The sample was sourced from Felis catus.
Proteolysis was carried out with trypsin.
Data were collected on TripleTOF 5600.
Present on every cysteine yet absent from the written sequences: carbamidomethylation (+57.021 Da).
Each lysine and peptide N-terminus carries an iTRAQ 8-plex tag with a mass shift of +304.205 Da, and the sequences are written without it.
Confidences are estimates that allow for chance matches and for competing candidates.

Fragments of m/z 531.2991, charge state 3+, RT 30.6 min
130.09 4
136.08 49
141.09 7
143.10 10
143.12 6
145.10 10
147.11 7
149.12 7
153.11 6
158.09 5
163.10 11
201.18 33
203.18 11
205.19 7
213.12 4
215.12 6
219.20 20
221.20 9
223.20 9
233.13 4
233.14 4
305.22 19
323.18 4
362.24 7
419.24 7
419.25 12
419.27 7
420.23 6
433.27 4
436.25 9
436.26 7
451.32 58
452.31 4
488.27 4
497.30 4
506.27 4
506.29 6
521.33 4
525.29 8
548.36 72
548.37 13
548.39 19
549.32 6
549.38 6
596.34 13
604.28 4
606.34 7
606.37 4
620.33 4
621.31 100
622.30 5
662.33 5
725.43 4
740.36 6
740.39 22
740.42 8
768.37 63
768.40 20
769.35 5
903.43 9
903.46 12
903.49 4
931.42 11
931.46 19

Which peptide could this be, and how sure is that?
NSDFYIPK
P(correct): 99%

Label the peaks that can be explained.
451.32 -> y_1 +K | 548.37 -> y_2 +P | 419.25 -> b_1 +N | 506.29 -> b_2 +S | 621.31 -> b_3 +D | 768.37 -> b_4 +F | 931.46 -> b_5 +Y | 488.27 -> b_2-H2O | 604.28 -> b_3-NH3 | 740.39 -> a_4 | 525.29 -> p-H2O^3 | 136.08 -> imm Y